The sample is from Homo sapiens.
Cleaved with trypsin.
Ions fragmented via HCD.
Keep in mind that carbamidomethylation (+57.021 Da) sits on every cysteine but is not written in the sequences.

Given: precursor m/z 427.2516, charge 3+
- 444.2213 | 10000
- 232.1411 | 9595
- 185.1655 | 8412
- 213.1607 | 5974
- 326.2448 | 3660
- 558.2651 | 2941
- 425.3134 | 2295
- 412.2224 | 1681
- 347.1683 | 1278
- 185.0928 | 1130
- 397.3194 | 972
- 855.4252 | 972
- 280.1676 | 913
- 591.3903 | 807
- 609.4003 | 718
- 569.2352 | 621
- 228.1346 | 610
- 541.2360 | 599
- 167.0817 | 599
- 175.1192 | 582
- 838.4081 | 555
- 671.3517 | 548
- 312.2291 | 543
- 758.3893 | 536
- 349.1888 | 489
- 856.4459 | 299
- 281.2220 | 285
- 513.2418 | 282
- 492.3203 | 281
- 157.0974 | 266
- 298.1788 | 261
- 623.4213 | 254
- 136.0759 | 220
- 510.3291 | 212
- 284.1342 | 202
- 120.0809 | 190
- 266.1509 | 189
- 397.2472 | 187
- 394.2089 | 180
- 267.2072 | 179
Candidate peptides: {"IVIVPSLNPDGR": "confident"}
Cleavages seen: 9 of 11
Taxon: Homo sapiens
Observed mass: 1278.733 Da
Interpreted peaks: 157.0974 is internal-PS-CO, 167.0817 is internal-PS-H2O, 175.1192 is y1, 185.0928 is internal-PS, 185.1655 is a2, 213.1607 is b2, 228.1346 is internal-LN, 232.1411 is y2, 280.1676 is internal-PSL-H2O, 298.1788 is internal-PSL, 312.2291 is internal-VIV, 326.2448 is b3, 347.1683 is y3, 397.2472 is internal-IVPS, 397.3194 is a4, 412.2224 is internal-PSLN, 425.3134 is b4, 444.2213 is y4, 541.2360 is y5-NH3, 558.2651 is y5, 591.3903 is b6-H2O, 609.4003 is b6, 671.3517 is y6, 838.4081 is y8-NH3